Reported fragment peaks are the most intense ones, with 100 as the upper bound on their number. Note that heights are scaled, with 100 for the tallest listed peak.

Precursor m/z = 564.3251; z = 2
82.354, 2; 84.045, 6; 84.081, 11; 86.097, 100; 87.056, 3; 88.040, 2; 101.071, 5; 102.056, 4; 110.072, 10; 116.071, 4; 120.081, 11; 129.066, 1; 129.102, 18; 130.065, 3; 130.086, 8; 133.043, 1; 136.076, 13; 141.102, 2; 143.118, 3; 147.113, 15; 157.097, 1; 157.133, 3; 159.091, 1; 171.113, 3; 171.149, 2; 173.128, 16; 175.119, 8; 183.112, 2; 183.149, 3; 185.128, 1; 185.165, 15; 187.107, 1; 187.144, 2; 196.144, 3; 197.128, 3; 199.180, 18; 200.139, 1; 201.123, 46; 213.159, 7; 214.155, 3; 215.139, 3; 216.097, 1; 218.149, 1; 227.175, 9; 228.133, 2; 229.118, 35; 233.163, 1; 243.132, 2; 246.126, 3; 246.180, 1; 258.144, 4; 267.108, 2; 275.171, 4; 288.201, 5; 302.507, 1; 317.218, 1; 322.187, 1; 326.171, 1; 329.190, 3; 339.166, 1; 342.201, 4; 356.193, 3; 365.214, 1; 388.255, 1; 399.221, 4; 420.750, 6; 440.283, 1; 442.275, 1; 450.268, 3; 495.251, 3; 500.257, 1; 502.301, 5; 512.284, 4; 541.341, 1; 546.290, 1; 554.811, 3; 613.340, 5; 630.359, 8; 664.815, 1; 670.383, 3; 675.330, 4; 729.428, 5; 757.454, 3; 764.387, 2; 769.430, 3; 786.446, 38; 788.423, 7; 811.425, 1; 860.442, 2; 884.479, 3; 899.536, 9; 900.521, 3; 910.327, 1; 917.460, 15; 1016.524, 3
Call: DLIGVQNLQK 0.99
Elemental formula: C49H86N14O16 | Theoretical neutral mass: 1126.6346 Da | Matched intensity: 62% | Cleavages seen: 8 of 9 | Neutral mass: 1126.636 Da | Stretches of unproven order: D1-L2
Matched peaks:
y1	147.11
y2	275.17
y3	388.26
y4	502.30
y5	630.36
y6	729.43
y6++	365.21
y7	786.45
y8	899.54
y8++	450.27
b2	229.12
b3	342.20
b4	399.22
y1-H2O	129.10
y1-NH3	130.09
y2-NH3	258.14
a1	88.04
a2	201.12
internal IG-CO	143.12
internal GV	157.10
internal IG	171.11
internal LI-CO	199.18
internal VQ-CO	200.14
internal LI	227.18
internal VQ	228.13
internal QNL	356.19
immonium Q-NH3	84.05
immonium K-NH3	84.08
immonium L/I	86.10
immonium N	87.06
immonium Q	101.07
Probably co-isolated: IVELEEELR, charge 2, m/z 565.31; its peaks: y1 175.12, b2 213.16, y2 288.20, y4 546.29, y5 675.33, y7 917.46, y8 1016.52

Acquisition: Biological source: Nasonia vitripennis. Proteins were proteolysed with trypsin. The instrument used was Q Exactive HF.